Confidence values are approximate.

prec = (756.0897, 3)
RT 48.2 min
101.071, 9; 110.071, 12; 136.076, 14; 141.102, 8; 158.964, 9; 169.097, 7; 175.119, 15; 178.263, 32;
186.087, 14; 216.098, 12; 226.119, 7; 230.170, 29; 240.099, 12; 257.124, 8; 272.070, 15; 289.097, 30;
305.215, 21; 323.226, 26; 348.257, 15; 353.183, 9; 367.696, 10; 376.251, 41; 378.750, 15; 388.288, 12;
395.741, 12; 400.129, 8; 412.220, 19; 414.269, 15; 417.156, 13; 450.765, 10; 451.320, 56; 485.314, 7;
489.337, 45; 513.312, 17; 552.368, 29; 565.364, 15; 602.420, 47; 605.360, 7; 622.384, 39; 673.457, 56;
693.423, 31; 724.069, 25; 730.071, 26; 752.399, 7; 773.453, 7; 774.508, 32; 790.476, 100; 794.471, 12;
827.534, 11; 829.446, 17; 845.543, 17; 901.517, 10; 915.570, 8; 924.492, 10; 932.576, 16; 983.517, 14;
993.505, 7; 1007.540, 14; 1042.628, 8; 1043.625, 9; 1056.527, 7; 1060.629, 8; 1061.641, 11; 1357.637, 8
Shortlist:
  (tmtpro)-ALLATASQC(cam)QQPAGNK(tmtpro) (0.99)
Chemical formula: C84[13C]14H166N24[15N]4O30S
Monoisotopic mass: 2265.2396 Da
Precursor error: +3.4 ppm
Share of listed intensity explained: 58%
Cleavages seen: 13 of 15
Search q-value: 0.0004
Residues whose order the peaks leave open: C9-Q11
Explained peaks: {"451.32": "y1", "565.36": "y2", "622.38": "y3", "693.42": "y4", "790.48": "y5", "395.74": "y5 2+", "376.25": "b1", "489.34": "b2", "602.42": "b3", "673.46": "b4", "774.51": "b5", "845.54": "b6", "932.58": "b7", "1060.63": "b8", "605.36": "y3-NH3", "773.45": "y5-NH3", "827.53": "b6-H2O", "1042.63": "b8-H2O", "348.26": "a1", "141.10": "internal-PA-CO", "169.10": "internal-PA", "216.10": "internal-SQ", "226.12": "internal-QP", "257.12": "internal-QQ", "289.10": "internal-QC(cam)", "417.16": "internal-QC(cam)Q", "101.07": "imm. Q", "305.22": "whole tag", "1043.63": "b8-H2O isotope"}

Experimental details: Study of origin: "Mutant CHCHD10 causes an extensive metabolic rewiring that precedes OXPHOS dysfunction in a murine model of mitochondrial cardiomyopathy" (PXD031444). The sample derives from Mus musculus. Experimental condition: material: heart. The digestion used trypsin. Instrument = Orbitrap Fusion Lumos; fragmentation = HCD.